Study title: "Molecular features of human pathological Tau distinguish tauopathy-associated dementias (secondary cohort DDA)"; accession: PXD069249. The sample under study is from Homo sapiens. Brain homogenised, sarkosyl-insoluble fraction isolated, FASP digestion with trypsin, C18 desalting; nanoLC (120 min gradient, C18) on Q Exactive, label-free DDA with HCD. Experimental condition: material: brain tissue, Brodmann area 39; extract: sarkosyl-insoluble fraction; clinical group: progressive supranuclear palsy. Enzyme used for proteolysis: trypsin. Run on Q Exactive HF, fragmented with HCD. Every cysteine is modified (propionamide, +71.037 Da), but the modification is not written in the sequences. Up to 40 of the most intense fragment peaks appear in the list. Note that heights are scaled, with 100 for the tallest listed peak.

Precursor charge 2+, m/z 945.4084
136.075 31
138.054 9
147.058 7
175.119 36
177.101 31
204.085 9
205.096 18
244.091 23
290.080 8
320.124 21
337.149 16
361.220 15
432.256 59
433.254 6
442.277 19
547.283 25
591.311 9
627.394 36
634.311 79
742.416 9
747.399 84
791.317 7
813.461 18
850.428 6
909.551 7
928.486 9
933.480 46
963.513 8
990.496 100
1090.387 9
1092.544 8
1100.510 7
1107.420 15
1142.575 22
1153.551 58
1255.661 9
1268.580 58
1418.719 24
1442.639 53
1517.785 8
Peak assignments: 990.50 = y9 | 747.40 = y7 | 634.31 = y6 | 432.26 = y4 | 1153.55 = y10 | 1268.58 = y11 | 1442.64 = y12 | 933.48 = y8 | 175.12 = y1 | 177.10 = a2 | 136.08 = imm Y | 547.28 = y5 | 244.09 = internal-DQ | 320.12 = b3 | 205.10 = b2 | 361.22 = y3 | 290.08 = internal-CD
Possible identities:
#1 GFDQCDYGWLSDASVR (99%)
Modified residues: only the fixed ones; Molecular formula: C82H116N22O28S; Monoisotopic mass: 1888.8050 Da; Bonds covered: 13 of 15; Species: Homo sapiens; Peptide ends: one end was not made by the enzyme; Residues whose order the peaks leave open: G1-F2, S14-V15